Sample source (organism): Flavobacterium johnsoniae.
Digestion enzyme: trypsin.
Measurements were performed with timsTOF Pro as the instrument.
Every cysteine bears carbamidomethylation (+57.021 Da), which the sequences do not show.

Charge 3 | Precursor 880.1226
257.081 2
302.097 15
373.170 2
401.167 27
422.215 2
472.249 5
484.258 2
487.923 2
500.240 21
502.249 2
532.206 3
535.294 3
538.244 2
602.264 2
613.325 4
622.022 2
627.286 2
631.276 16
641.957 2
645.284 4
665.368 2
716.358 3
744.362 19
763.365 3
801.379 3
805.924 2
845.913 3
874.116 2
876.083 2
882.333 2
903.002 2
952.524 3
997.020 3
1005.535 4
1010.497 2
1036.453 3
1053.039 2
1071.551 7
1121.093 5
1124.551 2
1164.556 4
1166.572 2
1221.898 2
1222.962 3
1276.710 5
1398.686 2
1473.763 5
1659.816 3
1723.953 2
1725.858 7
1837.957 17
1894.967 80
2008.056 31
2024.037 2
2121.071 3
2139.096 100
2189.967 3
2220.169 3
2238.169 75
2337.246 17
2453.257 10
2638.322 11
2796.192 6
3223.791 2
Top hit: DADVVMLGNLHPLVQSSVLDQMEK
Posterior probability: 0.90
Could also be: -
Calculated mass: 2637.3142 Da
Precursor error: +12.0 ppm
Share of listed intensity explained: 78%
Protein: Sugar or nucleoside kinase, ribokinase family (SAMN05444388_101810, A0A1M5HDD8)
Protein positions: 117-140
Organism: Flavobacterium johnsoniae
Observed mass: 2637.346 Da
Order not fixed by the main ion series: D1-D3, N9-L10, P12-V14, Q15-V18, L19-K24
Ions assigned: y19 2139.096, y17 1894.967, y20 2238.169, y18 2008.056, b4 401.167, b5 500.240, b7 744.362, y21 2337.246, y16 1837.957, b6 631.276, b3 302.097, p 2638.322, y13 1473.763, y10 1164.556, b8 801.379, y19-H2O 2121.071, y6 763.365, y20-H2O 2220.169, int(GNLH) 422.215, b10-H2O 1010.497, a4 373.170, p-H2O^3 874.116, y14^2 805.924